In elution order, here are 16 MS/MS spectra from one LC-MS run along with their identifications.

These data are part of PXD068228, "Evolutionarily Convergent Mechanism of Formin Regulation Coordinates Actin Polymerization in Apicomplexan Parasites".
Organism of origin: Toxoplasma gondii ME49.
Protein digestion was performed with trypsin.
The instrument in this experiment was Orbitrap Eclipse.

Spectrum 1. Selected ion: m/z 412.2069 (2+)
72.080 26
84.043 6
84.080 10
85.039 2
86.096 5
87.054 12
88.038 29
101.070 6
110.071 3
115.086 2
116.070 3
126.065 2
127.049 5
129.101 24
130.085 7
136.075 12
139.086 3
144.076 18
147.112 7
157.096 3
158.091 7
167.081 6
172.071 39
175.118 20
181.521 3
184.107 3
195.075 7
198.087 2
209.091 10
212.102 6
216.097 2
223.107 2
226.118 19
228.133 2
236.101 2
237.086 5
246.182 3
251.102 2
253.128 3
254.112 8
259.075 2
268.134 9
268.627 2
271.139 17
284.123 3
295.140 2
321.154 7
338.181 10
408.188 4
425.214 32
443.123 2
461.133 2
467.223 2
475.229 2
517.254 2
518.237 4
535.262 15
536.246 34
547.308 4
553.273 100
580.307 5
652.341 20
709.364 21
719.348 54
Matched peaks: 175.118 [y1 +R]; 338.181 [y2 +Y]; 425.214 [y3 +S]; 553.273 [y4 +Q]; 652.341 [y5 +V]; 709.364 [y6 +G]; 172.071 [b2 +NG]; 271.139 [b3 +V]; 158.091 [y1-17]; 321.154 [y2-17]; 408.188 [y3-17]; 535.262 [y4-18]; 536.246 [y4-17]; 268.134 [y4-18(2+)]; 268.627 [y4-17(2+)]; 253.128 [b3-18]; 254.112 [b3-17]; 87.054 [a1]; 144.076 [a2]; 129.101 [int(GV-28)]; 157.096 [int(GV)]; 198.087 [int(QS-18)]; 216.097 [int(QS)]; 223.107 [int(SY-28)]; 228.133 [int(VQ)]; 251.102 [int(SY)]; 72.080 [immonium V]; 84.043 [immonium Q-17]; 101.070 [immonium Q]; 136.075 [immonium Y]
Possible sequences:
1. NGVQSYR - 99%
Modified residues: none
Molecular formula: C34H54N12O12
Residues whose order the peaks leave open: none

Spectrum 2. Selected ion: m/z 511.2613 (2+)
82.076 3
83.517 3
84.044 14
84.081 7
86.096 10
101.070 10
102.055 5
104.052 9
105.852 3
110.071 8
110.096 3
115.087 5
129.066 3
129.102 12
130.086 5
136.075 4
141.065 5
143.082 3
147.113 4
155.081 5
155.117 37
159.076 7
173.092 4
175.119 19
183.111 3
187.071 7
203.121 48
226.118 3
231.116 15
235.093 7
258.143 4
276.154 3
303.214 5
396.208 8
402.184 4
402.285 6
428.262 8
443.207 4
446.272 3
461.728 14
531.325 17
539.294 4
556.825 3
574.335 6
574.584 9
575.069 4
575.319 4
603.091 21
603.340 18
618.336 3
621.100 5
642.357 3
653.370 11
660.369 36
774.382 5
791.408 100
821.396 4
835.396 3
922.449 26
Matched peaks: 175.119 [y1 +R]; 303.214 [y2 +K]; 402.285 [y3 +V]; 531.325 [y4 +E]; 660.369 [y5 +E]; 791.408 [y6 +M]; 396.208 [y6(2+)]; 922.449 [y7 +M]; 461.728 [y7(2+)]; 231.116 [b2 +VM]; 642.357 [y5-18]; 774.382 [y6-17]; 203.121 [a2]; 84.044 [immonium E-18]; 84.081 [immonium K-17]; 102.055 [immonium E]; 104.052 [immonium M]
Possible sequences:
1. VMMEEVKR - 99%
Modified residues: none
Molecular formula: C42H76N12O13S2
Residues whose order the peaks leave open: none

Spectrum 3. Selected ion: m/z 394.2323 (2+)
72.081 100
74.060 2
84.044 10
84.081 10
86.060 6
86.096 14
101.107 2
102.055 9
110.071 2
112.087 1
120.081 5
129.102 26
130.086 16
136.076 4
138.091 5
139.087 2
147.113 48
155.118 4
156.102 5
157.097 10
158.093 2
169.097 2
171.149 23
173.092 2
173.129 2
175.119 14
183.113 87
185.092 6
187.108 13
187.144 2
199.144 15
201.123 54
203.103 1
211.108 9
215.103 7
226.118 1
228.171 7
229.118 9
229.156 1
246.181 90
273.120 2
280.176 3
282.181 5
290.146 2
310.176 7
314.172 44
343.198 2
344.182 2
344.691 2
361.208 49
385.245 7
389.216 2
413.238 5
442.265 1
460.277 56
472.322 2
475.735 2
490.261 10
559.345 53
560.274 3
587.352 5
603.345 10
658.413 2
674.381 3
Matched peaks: 147.113 [y1 +K]; 246.181 [y2 +V]; 361.208 [y3 +D]; 460.277 [y4 +V]; 559.345 [y5 +V]; 280.176 [y5(2+)]; 658.413 [y6 +V]; 229.118 [b2 +EV]; 129.102 [y1-18]; 130.086 [y1-17]; 228.171 [y2-18]; 229.156 [y2-17]; 343.198 [y3-18]; 344.182 [y3-17]; 442.265 [y4-18]; 211.108 [b2-18]; 310.176 [b3-18]; 102.055 [a1]; 201.123 [a2]; 171.149 [int(VV-28)]; 187.108 [int(VD-28)]; 199.144 [int(VV)]; 215.103 [int(VD)]; 314.172 [int(VVD)]; 413.238 [int(VVVD)]; 72.081 [immonium V]; 84.044 [immonium E-18]; 84.081 [immonium K-17]; 101.107 [immonium K]
Possible sequences:
1. EVVVDVK - 99%
Modified residues: none
Molecular formula: C35H62N8O12
Residues whose order the peaks leave open: none

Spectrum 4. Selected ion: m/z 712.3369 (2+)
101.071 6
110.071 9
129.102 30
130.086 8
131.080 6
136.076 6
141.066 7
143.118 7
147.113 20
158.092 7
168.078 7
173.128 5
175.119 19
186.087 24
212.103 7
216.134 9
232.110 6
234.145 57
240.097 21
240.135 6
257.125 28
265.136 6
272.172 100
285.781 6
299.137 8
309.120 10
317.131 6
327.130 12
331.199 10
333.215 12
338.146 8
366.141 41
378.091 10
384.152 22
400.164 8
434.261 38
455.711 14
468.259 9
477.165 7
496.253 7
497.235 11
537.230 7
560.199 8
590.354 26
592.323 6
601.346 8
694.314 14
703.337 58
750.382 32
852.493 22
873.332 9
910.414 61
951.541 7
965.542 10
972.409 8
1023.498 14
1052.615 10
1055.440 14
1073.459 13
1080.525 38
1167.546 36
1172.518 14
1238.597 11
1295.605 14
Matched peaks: 147.113 [y1 +K]; 234.145 [y2 +S]; 333.215 [y3 +V]; 434.261 [y4 +T]; 590.354 [y6 +GV]; 750.382 [y7 +C(cam)]; 910.414 [y8 +C(cam)]; 455.711 [y8(2+)]; 1023.498 [y9 +L]; 1080.525 [y10 +G]; 1167.546 [y11 +S]; 1238.597 [y12 +A]; 1295.605 [y13 +G]; 186.087 [b2 +QG]; 257.125 [b3 +A]; 129.102 [y1-18]; 130.086 [y1-17]; 216.134 [y2-18]; 168.078 [b2-18]; 240.097 [b3-17]; 327.130 [b4-17]; 384.152 [b5-17]; 496.253 [b6-18]; 497.235 [b6-17]; 873.332 [b9-18]; 972.409 [b10-18]; 1073.459 [b11-18]; 1172.518 [b12-18]; 101.071 [a1]; 158.092 [a2]; 703.337 [p-18(2+)]; 317.131 [int(C(cam)GV)]; 378.091 [int(C(cam)C(cam)G)]
Possible sequences:
1. QGASGLC(cam)C(cam)GVTVSK - 99%
Modified residues: carbamidomethylation on C7 and carbamidomethylation on C8
Molecular formula: C56H98N18O21S2
Residues whose order the peaks leave open: G9-V10

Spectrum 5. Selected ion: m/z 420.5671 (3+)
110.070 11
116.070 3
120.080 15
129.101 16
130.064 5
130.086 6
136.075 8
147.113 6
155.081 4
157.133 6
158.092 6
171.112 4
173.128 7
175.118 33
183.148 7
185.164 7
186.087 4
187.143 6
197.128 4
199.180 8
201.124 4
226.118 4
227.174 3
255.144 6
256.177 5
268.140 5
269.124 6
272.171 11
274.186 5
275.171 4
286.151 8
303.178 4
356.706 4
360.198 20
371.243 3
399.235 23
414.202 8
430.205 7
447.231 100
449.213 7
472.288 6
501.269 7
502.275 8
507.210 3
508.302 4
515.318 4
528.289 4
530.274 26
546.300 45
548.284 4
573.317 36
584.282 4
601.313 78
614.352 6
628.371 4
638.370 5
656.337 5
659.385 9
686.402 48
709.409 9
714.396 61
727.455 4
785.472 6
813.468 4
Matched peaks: 175.118 [y1 +R]; 303.178 [y2 +Q]; 360.198 [y3 +G]; 447.231 [y4 +S]; 546.300 [y5 +V]; 659.385 [y6 +L]; 399.235 [b3 +RLE]; 530.274 [b4 +M]; 601.313 [b5 +A]; 714.396 [b6 +L]; 813.468 [b7 +V]; 158.092 [y1-17]; 286.151 [y2-17]; 430.205 [y4-17]; 528.289 [y5-18]; 356.706 [y7-18(2+)]; 584.282 [b5-17]; 371.243 [a3]; 573.317 [a5]; 686.402 [a6]; 785.472 [a7]; 186.087 [int(GQ)]
Possible sequences:
1. RLEMALVSGQR - 99%
Modified residues: none
Molecular formula: C52H94N18O16S
Residues whose order the peaks leave open: R1-E3

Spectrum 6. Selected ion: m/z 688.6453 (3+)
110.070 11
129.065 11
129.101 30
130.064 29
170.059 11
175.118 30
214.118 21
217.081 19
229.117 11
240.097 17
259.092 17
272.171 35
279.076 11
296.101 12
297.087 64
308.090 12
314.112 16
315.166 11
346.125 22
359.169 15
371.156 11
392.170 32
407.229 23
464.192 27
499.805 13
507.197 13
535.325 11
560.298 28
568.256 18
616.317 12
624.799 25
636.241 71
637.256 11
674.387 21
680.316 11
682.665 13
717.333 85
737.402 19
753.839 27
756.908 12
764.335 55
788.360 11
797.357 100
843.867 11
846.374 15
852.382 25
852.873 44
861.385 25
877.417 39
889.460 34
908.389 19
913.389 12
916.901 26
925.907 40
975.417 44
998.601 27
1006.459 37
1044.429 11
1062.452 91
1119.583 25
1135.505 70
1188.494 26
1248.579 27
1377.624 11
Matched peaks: 175.118 [y1 +R]; 464.192 [y3 +C(cam)E]; 636.241 [y5 +GD]; 764.335 [y6 +K]; 877.417 [y7 +L]; 1006.459 [y8 +E]; 1135.505 [y9 +E]; 568.256 [y9(2+)]; 1248.579 [y10 +I]; 624.799 [y10(2+)]; 1377.624 [y11 +E]; 753.839 [y12(2+) +E]; 797.357 [y13(2+) +S]; 861.385 [y14(2+) +Q]; 925.907 [y15(2+) +E]; 214.118 [b3 +GGV]; 680.316 [y11-18(2+)]; 852.382 [y14-18(2+)]; 852.873 [y14-17(2+)]; 916.901 [y15-18(2+)]; 217.081 [int(SE)]; 229.117 [int(VE)]; 259.092 [int(EE)]; 346.125 [int(SEE)]
Possible sequences:
1. GGVEQSEEIEELKGDC(cam)ER - 99%
Modified residues: carbamidomethylation on C16
Molecular formula: C82H134N24O36S
Residues whose order the peaks leave open: G1-V3, G14-D15, C16-E17
Probably co-isolated: EWSEEPIDC(cam)GR/2 at m/z 689.29, with 392.170 [y3]; 507.197 [y4]; 717.333 [y6]; 846.374 [y7]; 975.417 [y8]; 1062.452 [y9]

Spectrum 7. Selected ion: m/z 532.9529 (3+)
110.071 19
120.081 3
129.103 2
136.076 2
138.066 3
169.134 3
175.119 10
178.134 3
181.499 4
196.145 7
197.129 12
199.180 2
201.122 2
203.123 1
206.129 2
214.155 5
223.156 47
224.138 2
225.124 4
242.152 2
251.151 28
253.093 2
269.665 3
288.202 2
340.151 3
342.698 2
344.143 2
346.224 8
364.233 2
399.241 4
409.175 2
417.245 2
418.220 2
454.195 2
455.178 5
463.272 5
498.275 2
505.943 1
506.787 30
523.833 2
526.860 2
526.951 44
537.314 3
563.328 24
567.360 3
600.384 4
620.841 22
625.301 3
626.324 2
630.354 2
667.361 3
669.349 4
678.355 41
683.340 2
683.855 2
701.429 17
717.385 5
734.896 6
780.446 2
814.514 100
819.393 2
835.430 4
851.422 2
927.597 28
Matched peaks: 175.119 [y1 +R]; 342.698 [y5(2+)]; 399.241 [y6(2+) +I]; 463.272 [y7(2+) +Q]; 506.787 [y8(2+) +S]; 563.328 [y9(2+) +L]; 620.841 [y10(2+) +D]; 678.355 [y11(2+) +D]; 734.896 [y12(2+) +L]; 242.152 [b2 +QL]; 667.361 [y5-17]; 780.446 [y6-17]; 498.275 [y8-17(2+)]; 669.349 [y11-18(2+)]; 224.138 [b2-18]; 225.124 [b2-17]; 340.151 [b3-17]; 454.195 [b4-18]; 455.178 [b4-17]; 214.155 [a2]; 526.951 [p-18(3+)]; 344.143 [int(LDD)]
Possible sequences:
1. QLDDLSQIRPQQR - 99%
Modified residues: none
Molecular formula: C66H113N23O23
Residues whose order the peaks leave open: R9-Q12
Probably co-isolated: HLLTAQLIR/2 at m/z 532.83, with 251.151 [b2]; 288.202 [y2]; 364.233 [b3]; 600.384 [y5]; 701.429 [y6]; 814.514 [y7]; 927.597 [y8]

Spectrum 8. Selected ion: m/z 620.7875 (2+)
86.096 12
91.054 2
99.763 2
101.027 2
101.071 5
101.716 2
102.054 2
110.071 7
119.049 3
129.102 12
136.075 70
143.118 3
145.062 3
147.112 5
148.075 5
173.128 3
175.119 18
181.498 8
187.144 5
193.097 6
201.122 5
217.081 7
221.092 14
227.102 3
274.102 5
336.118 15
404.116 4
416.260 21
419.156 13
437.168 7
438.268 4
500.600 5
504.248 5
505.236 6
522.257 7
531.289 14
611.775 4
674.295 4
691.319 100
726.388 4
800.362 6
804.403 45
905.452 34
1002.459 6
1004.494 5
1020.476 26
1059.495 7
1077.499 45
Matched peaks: 175.119 [y1 +R]; 416.260 [y3 +QL]; 531.289 [y4 +D]; 691.319 [y5 +C(cam)]; 804.403 [y6 +I]; 905.452 [y7 +T]; 1020.476 [y8 +D]; 1077.499 [y9 +G]; 221.092 [b2 +YG]; 336.118 [b3 +D]; 437.168 [b4 +T]; 674.295 [y5-17]; 1002.459 [y8-18]; 1059.495 [y9-18]; 419.156 [b4-18]; 193.097 [a2]; 611.775 [p-18(2+)]; 217.081 [int(DT)]; 274.102 [int(GDT)]; 86.096 [immonium L/I]; 101.071 [immonium Q]; 136.075 [immonium Y]
Possible sequences:
1. YGDTIC(cam)DQLR - 99%
Modified residues: carbamidomethylation on C6
Molecular formula: C51H81N15O19S
Residues whose order the peaks leave open: Q8-L9

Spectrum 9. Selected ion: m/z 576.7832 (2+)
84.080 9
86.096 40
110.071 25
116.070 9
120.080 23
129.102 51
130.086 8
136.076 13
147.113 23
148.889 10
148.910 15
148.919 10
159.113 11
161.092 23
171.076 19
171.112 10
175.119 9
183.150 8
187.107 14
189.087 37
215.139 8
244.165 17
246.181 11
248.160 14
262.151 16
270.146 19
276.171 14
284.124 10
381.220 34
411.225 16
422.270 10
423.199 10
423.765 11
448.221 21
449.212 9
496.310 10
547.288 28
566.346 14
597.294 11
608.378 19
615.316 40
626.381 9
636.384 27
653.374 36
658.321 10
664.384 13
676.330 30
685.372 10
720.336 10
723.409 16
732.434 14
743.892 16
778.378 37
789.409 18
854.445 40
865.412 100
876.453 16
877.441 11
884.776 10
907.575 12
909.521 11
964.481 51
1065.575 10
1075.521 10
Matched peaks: 147.113 [y1 +K]; 248.160 [y2 +T]; 411.225 [y3 +Y]; 615.316 [y5 +GF]; 778.378 [y6 +Y]; 865.412 [y7 +S]; 964.481 [y8 +V]; 189.087 [b2 +TS]; 129.102 [y1-18]; 130.086 [y1-17]; 171.076 [b2-18]; 270.146 [b3-18]; 161.092 [a2]; 84.080 [immonium K-17]; 120.080 [immonium F]; 136.076 [immonium Y]
Possible sequences:
1. TSVSYGFYTK - 99%
Modified residues: none
Molecular formula: C54H77N11O17
Residues whose order the peaks leave open: T1-S2, G6-F7
Probably co-isolated: RLPGAASPTSLEVGESR/3 at m/z 576.31, with 175.119 [y1]; 262.151 [y2]; 547.288 [y5]; 566.346 [b6]; 653.374 [b7]; 676.330 [y6]; 789.409 [y7]

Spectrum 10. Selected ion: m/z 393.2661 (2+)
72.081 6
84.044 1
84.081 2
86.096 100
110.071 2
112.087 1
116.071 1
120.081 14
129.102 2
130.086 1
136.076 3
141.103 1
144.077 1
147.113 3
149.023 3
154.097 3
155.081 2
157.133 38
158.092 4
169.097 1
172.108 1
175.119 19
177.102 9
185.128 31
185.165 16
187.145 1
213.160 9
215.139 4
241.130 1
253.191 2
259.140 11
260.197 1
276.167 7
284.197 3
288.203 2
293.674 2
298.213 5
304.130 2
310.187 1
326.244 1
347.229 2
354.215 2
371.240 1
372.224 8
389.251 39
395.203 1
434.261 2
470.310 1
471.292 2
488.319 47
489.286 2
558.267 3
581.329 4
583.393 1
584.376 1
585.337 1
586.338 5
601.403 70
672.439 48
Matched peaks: 175.119 [y1 +R]; 276.167 [y2 +T]; 389.251 [y3 +L]; 488.319 [y4 +V]; 601.403 [y5 +L]; 672.439 [y6 +A]; 185.128 [b2 +LA]; 298.213 [b3 +L]; 158.092 [y1-17]; 259.140 [y2-17]; 371.240 [y3-18]; 372.224 [y3-17]; 470.310 [y4-18]; 471.292 [y4-17]; 583.393 [y5-18]; 584.376 [y5-17]; 157.133 [a2]; 185.165 [int(LV-28)]; 187.145 [int(LT-28)]; 213.160 [int(LV)]; 215.139 [int(LT)]; 284.197 [int(ALV)]; 326.244 [int(LVL)]; 72.081 [immonium V]; 86.096 [immonium L/I]; 112.087 [immonium R-17]
Possible sequences:
1. LALVLTR - 99%
Modified residues: none
Molecular formula: C36H68N10O9
Residues whose order the peaks leave open: none

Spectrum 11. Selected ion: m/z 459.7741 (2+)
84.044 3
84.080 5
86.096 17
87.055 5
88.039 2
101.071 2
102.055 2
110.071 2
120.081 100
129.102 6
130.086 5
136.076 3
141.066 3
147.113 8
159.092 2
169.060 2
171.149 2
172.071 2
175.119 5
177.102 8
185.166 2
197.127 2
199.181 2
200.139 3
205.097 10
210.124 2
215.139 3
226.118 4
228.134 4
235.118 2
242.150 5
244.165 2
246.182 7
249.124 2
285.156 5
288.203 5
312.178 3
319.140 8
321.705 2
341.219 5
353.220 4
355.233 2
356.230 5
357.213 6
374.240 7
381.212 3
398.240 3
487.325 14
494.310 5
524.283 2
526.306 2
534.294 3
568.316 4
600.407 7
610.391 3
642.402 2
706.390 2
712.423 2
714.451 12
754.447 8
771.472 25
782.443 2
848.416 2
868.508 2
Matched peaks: 147.113 [y1 +K]; 246.182 [y2 +V]; 374.240 [y3 +Q]; 487.325 [y4 +L]; 244.165 [y4(2+)]; 600.407 [y5 +L]; 714.451 [y6 +N]; 771.472 [y7 +G]; 205.097 [b2 +FG]; 319.140 [b3 +N]; 129.102 [y1-18]; 130.086 [y1-17]; 356.230 [y3-18]; 357.213 [y3-17]; 754.447 [y7-17]; 177.102 [a2]; 172.071 [int(GN)]; 200.139 [int(NL-28)]; 228.134 [int(NL)]; 242.150 [int(LQ)]; 285.156 [int(GNL)]; 341.219 [int(NLL)]; 355.233 [int(LLQ)]; 398.240 [int(GNLL)]; 84.044 [immonium Q-17]; 84.080 [immonium K-17]; 86.096 [immonium L/I]; 87.055 [immonium N]; 101.071 [immonium Q]; 120.081 [immonium F]
Possible sequences:
1. FGNLLQVK - 99%
Modified residues: none
Molecular formula: C43H71N11O11
Residues whose order the peaks leave open: none

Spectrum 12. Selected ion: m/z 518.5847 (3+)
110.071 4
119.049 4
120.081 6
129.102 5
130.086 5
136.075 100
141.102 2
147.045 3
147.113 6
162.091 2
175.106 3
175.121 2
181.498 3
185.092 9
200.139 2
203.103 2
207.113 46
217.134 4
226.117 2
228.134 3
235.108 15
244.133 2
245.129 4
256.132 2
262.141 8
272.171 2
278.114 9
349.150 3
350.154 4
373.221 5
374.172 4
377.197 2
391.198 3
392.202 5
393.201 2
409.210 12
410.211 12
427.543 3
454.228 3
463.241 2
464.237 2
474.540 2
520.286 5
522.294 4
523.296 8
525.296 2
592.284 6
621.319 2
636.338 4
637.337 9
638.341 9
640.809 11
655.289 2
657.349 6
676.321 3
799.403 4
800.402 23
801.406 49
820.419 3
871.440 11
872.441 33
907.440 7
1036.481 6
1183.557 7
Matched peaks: 175.121 [y1 +R]; 373.221 [y3 +PT]; 520.286 [y4 +F]; 657.349 [y5 +H]; 820.419 [y6 +Y]; 907.440 [y7 +S]; 454.228 [y7(2+)]; 1036.481 [y8 +E]; 1183.557 [y9 +F]; 592.284 [y9(2+)]; 640.809 [y10(2+) +P]; 427.543 [y10(3+)]; 676.321 [y11(2+) +A]; 203.103 [b2 +TT]; 185.092 [b2-18]; 256.132 [b3-18]; 175.106 [a2]; 374.172 [int(PFE)]; 110.071 [immonium H]; 120.081 [immonium F]; 136.075 [immonium Y]
Possible sequences:
1. TTAPFESYHFPTR - 99%
Modified residues: none
Molecular formula: C72H100N18O21
Residues whose order the peaks leave open: P11-T12
Probably co-isolated: YAYNLFDK/2 at m/z 517.25, with 147.113 [y1]; 235.108 [b2]; 262.141 [y2]; 409.210 [y3]; 522.294 [y4]; 636.338 [y5]; 799.403 [y6]

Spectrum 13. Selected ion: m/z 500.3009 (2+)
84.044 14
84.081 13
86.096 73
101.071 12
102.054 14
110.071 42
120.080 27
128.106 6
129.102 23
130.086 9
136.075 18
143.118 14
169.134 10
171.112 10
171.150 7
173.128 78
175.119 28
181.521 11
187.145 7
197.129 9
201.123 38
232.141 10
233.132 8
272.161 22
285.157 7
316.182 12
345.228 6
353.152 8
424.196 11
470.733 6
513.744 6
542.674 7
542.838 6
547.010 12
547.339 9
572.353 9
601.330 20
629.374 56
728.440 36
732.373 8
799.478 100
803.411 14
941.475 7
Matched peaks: 175.119 [y1 +R]; 232.141 [y2 +G]; 345.228 [y3 +I]; 572.353 [y5 +NL]; 629.374 [y6 +G]; 728.440 [y7 +V]; 799.478 [y8 +A]; 201.123 [b2 +SI]; 272.161 [b3 +A]; 173.128 [a2]; 143.118 [int(AV-28)]; 171.112 [int(AV)]; 285.157 [int(GNL)]; 86.096 [immonium L/I]
Possible sequences:
1. SIAVGNLIGR - 99%
Modified residues: none
Molecular formula: C43H78N14O13
Residues whose order the peaks leave open: S1-I2, N6-L7

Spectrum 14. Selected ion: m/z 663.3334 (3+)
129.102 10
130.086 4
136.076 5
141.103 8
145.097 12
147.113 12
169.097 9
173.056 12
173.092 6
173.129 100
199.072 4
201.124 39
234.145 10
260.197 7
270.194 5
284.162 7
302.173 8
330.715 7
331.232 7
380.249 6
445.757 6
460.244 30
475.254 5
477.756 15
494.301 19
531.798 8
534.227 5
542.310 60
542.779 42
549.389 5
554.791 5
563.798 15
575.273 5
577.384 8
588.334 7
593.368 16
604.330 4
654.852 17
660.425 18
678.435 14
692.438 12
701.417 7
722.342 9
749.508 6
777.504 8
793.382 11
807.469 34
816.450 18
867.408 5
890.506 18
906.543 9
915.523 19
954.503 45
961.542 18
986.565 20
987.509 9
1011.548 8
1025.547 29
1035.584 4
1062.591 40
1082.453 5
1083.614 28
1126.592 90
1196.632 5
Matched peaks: 147.113 [y1 +K]; 234.145 [y2 +S]; 460.244 [y4 +PE]; 575.273 [y5 +D]; 722.342 [y6 +F]; 793.382 [y7 +A]; 1082.453 [y9 +EC(cam)]; 270.194 [b2 +RL]; 577.384 [b5 +PPL]; 678.435 [b6 +T]; 777.504 [b7 +V]; 906.543 [b8 +E]; 1035.584 [b9 +E]; 129.102 [y1-18]; 130.086 [y1-17]; 173.092 [y3-18(2+)]; 660.425 [b6-18]; 330.715 [b6-18(2+)]; 380.249 [b7-18(2+)]; 549.389 [a5]; 749.508 [a7]
Possible sequences:
1. RLPPLTVEEC(cam)AFDPESK - 99%
Modified residues: carbamidomethylation on C10
Molecular formula: C87H138N22O29S
Residues whose order the peaks leave open: R1-L2, P3-L5, P14-E15

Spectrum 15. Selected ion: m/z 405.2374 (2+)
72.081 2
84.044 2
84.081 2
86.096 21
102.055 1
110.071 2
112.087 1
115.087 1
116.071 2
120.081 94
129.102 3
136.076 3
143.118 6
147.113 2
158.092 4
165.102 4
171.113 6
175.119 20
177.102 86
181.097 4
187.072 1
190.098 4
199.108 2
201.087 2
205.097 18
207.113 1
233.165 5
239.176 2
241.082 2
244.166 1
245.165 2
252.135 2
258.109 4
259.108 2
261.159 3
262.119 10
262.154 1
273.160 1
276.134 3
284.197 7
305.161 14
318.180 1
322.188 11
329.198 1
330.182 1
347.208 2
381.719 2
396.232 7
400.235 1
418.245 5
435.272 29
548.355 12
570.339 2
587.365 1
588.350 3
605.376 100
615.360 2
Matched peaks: 175.119 [y1 +R]; 322.188 [y2 +F]; 435.272 [y3 +L]; 548.355 [y4 +L]; 605.376 [y5 +G]; 205.097 [b2 +GF]; 262.119 [b3 +G]; 158.092 [y1-17]; 305.161 [y2-17]; 418.245 [y3-17]; 588.350 [y5-17]; 177.102 [a2]; 396.232 [p-18(2+)]; 143.118 [int(GL-28)]; 171.113 [int(GL)]; 233.165 [int(LF-28)]; 261.159 [int(LF)]; 284.197 [int(GLL)]; 318.180 [int(FGL)]; 86.096 [immonium L/I]; 112.087 [immonium R-17]; 120.081 [immonium F]
Possible sequences:
1. GFGLLFR - 99%
Modified residues: none
Molecular formula: C40H60N10O8
Residues whose order the peaks leave open: G1-F2

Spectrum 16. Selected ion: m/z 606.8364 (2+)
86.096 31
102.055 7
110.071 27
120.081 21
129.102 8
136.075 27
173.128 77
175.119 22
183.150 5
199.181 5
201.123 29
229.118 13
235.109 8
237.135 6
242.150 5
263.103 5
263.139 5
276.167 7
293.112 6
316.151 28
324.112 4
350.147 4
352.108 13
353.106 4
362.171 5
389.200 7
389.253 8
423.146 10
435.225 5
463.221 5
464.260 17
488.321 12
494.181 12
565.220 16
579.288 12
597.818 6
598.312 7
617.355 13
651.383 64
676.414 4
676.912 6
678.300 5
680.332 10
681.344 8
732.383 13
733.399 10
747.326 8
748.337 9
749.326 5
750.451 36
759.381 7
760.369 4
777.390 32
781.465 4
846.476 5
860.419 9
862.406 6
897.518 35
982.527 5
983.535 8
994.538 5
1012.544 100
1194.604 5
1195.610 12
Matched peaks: 175.119 [y1 +R]; 276.167 [y2 +T]; 389.253 [y3 +L]; 488.321 [y4 +V]; 651.383 [y5 +Y]; 750.451 [y6 +V]; 897.518 [y7 +F]; 1012.544 [y8 +D]; 201.123 [b2 +SI]; 316.151 [b3 +D]; 463.221 [b4 +F]; 994.538 [y8-18]; 173.128 [a2]; 435.225 [a4]; 229.118 [int(ID)]; 235.109 [int(DF-28)]; 263.103 [int(DF)]; 263.139 [int(VY)]; 362.171 [int(DFV)]; 86.096 [immonium L/I]; 120.081 [immonium F]; 136.075 [immonium Y]
Possible sequences:
1. SIDFVYVLTR - 99%
Modified residues: none
Molecular formula: C57H89N13O16
Residues whose order the peaks leave open: S1-I2